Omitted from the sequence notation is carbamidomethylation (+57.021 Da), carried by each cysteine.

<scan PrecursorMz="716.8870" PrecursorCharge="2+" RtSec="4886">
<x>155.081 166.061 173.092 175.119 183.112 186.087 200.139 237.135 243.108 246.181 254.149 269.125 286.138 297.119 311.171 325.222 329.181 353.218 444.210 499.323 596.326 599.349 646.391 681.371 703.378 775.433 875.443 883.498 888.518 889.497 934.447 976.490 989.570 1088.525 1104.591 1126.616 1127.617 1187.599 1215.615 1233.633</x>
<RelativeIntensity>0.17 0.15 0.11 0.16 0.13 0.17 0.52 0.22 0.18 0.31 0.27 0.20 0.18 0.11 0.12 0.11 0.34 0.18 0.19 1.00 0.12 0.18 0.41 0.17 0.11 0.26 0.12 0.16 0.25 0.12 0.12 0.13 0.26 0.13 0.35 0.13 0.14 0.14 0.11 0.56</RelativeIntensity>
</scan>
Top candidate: AKEDTLEFPGVVK [0.99]
Molecular formula: C65H105N15O21 | Calculated mass: 1431.7609 Da | Mass error: -1.0 ppm | Share of listed intensity explained: 68% | Backbone bonds with an ion: 10 of 12 | From protein: Translation initiation factor IF-1 (infA, Q5LLF0) | Stretches of unproven order: P9-G10, V12-K13
Matched peaks:
ion	m/z
y5	499.323
y11	1233.633
b2	200.139
y6	646.391
y10	1104.591
b3	329.181
y2	246.181
internal-PGV	254.149
y7	775.433
y9	989.570
y8	888.518
b4	444.210
internal-PGVV	353.218
y12(2+)	681.371
internal-PG	155.081
b11	1187.599
b10	1088.525
b2-NH3	183.112
b3-H2O	311.171
b8	934.447
y11-H2O	1215.615

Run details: Species in the dataset: Alteromonas macleodii and Ruegeria pomeroyi DSS-3. The sample: strain: DSS-3; material: cells; medium: acetate. Proteins were cut into peptides with trypsin. Mass spectrometer used: Orbitrap Fusion.